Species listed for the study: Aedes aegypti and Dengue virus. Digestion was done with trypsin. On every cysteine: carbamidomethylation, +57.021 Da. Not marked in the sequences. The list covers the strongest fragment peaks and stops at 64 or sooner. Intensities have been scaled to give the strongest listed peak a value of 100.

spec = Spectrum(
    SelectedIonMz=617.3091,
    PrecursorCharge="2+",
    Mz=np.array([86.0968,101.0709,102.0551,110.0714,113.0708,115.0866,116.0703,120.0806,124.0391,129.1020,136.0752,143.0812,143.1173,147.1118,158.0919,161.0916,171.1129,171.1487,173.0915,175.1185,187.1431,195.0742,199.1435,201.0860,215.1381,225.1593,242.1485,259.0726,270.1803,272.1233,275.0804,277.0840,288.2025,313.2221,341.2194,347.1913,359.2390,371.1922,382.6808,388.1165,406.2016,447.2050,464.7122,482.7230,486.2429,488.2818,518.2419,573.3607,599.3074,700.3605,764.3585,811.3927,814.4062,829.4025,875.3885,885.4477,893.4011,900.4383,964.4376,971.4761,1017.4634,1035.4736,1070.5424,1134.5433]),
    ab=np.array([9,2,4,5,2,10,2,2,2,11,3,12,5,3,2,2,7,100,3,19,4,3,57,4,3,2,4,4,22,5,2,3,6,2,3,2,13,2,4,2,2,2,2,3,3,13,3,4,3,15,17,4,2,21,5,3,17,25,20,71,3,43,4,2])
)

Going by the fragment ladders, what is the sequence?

The 2+ precursor ion, m/z 617.3091, has neutral mass 1232.604 Da.

y ions read from the C-terminal end; the starting point is water plus a proton (19.018):
y1 175.1185: +156.1007 = R
y2 288.2025: +113.0840 = L/I
y3 359.2390: +71.0365 = A
y4 488.2818: +129.0428 = E
y6 764.3585: +276.0767 = possibly E + M(+15.99)
y7 893.4011: +129.0426 = E
y8 964.4376: +71.0365 = A
y9 1035.4736: +71.0360 = A
y10 1134.5433: +99.0697 = V
Last y -> MH+ (whole peptide): 99.07 = V

b series | from N-terminus | start H+ (1.007):
b2 199.1435: +198.1362 = tentatively V + V
b3 270.1803: +71.0368 = A
b4 341.2194: +71.0391 = A

So far the sequence reads VVAAE[gap 276.0767]EALR, with masses in place of the unread parts. Mass does not tell L from I, so L stands for either.

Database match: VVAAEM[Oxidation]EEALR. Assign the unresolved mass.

The gap of 276.0767 is M[Oxidation]E, calculated 276.078.
Calculated mass 1232.607 Da; observed 1232.604 Da.

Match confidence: 0.99
Peak annotations: 175.1185: y1 +R, 288.2025: y2 +L, 359.2390: y3 +A, 488.2818: y4 +E, 764.3585: y6 +M[Oxidation]E, 382.6808: y6^2, 893.4011: y7 +E, 447.2050: y7^2, 964.4376: y8 +A, 482.7230: y8^2, 1035.4736: y9 +A, 518.2419: y9^2, 1134.5433: y10 +V, 199.1435: b2 +VV, 270.1803: b3 +A, 341.2194: b4 +A, 158.0919: y1-NH3, 599.3074: y5-H2O, 700.3605: y6-CH4SO, 829.4025: y7-CH4SO, 900.4383: y8-CH4SO, 971.4761: y9-CH4SO, 1017.4634: y9-H2O, 486.2429: y9-CH4SO^2, 1070.5424: y10-CH4SO, 171.1487: a2, 313.2221: a4, 115.0866: internal AA-CO, 143.0812: internal AA, 143.1173: internal VA-CO, 171.1129: internal VA, 173.0915: internal AE-CO, 201.0860: internal AE, 242.1485: internal VAA, 259.0726: internal EM[Oxidation]-H2O, 272.1233: internal AAE, 277.0840: internal EM[Oxidation], 371.1922: internal VAAE, 86.0968: L/I immonium, 102.0551: E immonium